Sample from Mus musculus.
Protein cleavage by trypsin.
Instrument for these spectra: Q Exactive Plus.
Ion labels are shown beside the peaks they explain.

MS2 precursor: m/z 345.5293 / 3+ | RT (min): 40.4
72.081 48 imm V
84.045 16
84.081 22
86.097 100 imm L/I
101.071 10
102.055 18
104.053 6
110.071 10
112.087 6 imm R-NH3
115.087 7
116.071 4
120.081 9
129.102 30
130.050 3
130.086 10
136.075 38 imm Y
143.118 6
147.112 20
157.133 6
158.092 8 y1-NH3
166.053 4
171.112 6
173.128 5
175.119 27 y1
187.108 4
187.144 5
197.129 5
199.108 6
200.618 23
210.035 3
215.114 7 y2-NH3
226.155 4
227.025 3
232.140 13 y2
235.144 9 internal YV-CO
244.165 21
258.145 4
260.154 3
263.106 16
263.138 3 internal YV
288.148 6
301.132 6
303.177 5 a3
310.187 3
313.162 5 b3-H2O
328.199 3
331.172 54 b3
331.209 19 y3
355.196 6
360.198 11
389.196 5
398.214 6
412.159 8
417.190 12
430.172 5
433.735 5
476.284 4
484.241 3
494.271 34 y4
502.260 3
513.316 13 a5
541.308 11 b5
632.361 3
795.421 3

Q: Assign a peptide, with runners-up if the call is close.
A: {"RSSPIYVGR": 0.99}

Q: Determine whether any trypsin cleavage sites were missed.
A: After R1; 1 in total.

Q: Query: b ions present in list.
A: b3 and b5.

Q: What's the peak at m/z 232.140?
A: Peak at m/z 232.140, assigned y2: the last 2 residues (GR), charge 1+.